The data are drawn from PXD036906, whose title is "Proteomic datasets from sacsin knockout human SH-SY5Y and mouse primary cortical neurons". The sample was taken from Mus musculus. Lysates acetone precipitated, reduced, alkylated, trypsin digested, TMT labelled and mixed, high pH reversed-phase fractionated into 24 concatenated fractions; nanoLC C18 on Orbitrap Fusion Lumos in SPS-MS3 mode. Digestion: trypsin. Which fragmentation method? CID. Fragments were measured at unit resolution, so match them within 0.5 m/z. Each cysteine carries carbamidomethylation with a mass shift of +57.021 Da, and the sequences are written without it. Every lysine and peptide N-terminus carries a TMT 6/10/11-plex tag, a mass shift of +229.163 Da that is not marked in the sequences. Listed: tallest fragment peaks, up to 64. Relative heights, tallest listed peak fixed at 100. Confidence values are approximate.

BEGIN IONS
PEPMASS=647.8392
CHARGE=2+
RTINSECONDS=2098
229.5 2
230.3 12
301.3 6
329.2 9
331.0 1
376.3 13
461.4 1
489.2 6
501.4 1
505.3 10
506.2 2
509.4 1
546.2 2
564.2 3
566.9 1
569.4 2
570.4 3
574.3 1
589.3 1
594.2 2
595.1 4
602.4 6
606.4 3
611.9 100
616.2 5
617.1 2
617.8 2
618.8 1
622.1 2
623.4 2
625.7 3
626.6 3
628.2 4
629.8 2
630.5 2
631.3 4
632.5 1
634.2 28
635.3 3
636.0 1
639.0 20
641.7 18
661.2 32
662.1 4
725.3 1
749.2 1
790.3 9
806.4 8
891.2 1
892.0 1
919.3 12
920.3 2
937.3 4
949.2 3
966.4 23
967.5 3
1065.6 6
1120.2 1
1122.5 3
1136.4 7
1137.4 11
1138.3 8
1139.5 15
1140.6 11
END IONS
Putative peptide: VCGDEEK [99%]
Modified residues: only the fixed ones
Chemical formula: C48[13C]8H93N11[15N]2O19S
Theoretical neutral mass: 1293.6640 Da
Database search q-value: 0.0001
Protein match: Insulin-like growth factor 1 receptor (Igf1r, Q60751)
Location: 331-337
Organism: Mus musculus
Residues the ladder does not order: G3-D4
Peak identities: 301.3 a1 | 329.2 b1 | 376.3 y1 | 489.2 b2 | 505.3 y2 | 506.2 y2 iso1 | 634.2 y3 | 635.3 y3 iso1 | 639.0 precursor-H2O²⁺ | 661.2 b4 | 662.1 b4 iso1 | 790.3 b5 | 806.4 y5 | 919.3 b6 | 920.3 b6 iso1 | 966.4 y6 | 967.5 y6 iso1